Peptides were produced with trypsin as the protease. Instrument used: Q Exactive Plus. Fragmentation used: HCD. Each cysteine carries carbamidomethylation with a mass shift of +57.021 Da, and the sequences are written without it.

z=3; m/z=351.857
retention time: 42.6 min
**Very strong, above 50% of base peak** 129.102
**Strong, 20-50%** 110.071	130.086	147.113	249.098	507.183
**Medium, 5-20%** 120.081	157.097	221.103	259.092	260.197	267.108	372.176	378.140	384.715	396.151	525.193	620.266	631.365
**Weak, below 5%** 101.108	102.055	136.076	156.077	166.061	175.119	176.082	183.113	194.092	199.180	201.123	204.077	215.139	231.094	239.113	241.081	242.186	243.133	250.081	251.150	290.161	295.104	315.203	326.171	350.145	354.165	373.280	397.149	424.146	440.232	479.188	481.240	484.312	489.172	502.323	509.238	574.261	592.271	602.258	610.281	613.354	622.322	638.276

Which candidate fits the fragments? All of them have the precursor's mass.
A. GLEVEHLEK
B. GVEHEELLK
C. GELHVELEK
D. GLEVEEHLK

Answer: B
Looking at matched b and y ions, we get 1 for A, 7 for B, 1 for C and 2 for D.

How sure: very high, 99%
Peaks accounted for: 147.11 is y1 +K, 260.20 is y2 +L, 373.28 is y3 +L, 502.32 is y4 +E, 631.37 is y5 +E, 384.72 is y6^2 +H, 157.10 is b2 +GV, 130.09 is y1-NH3, 242.19 is y2-H2O, 484.31 is y4-H2O, 613.35 is y5-H2O, 440.23 is y7-H2O^2, 129.10 is a2, 215.14 is EL-CO internal, 239.11 is EH-CO internal, 241.08 is EE-H2O internal, 243.13 is EL internal, 249.10 is EH-H2O internal, 259.09 is EE internal, 267.11 is EH internal, 354.17 is EEL-H2O internal, 372.18 is EEL internal, 378.14 is EHE-H2O internal, 396.15 is EHE internal, 509.24 is HEEL internal, 525.19 is EHEE internal, 101.11 is immonium K, 102.06 is immonium E, 110.07 is immonium H